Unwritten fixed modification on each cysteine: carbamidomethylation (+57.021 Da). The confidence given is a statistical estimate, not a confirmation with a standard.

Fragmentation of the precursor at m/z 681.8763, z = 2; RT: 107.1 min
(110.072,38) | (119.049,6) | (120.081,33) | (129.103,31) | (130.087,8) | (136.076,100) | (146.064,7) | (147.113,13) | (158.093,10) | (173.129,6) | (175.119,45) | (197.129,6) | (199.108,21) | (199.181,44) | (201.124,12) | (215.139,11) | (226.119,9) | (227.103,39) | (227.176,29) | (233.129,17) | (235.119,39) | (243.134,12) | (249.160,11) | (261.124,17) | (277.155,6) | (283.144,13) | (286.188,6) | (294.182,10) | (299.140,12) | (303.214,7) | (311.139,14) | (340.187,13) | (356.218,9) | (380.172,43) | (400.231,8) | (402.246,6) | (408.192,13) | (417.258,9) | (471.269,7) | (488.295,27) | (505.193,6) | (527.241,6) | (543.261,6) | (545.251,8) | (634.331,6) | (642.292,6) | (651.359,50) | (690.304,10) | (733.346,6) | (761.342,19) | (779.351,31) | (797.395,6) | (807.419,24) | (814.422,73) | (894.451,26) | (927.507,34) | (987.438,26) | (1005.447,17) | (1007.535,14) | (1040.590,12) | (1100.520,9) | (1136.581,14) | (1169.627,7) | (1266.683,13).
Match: LLEISPFMLSGR [highly likely]
PTMs: none
Monoisotopic mass: 1361.7377 Da
Intensity explained: 21%
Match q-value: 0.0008
Protein match: Leucine-rich repeat serine/threonine-protein kinase 2 (Lrrk2, Q5S006)
Interpreted peaks: imm(F) at 120.08, y1-NH3+ at 158.09, y1+ at 175.12, a2+ at 199.18, b2+ at 227.18, b3+ at 356.22, y7+ at 807.42, y8+ at 894.45, y9+ at 1007.54, y10+ at 1136.58

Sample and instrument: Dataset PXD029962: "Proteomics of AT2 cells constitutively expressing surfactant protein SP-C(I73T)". The biological source of the sample is Mus musculus. Experimental condition: strain: C57BL/6J; material: isolated lung alveolar type 2 cells; genotype: Sftpc I73T knock-in with Emc3 deletion in AT2 cells (I73T/CreERT;Emc3 flox/flox). Proteins were digested with trypsin. MS instrument: Q Exactive HF | fragmentation: HCD.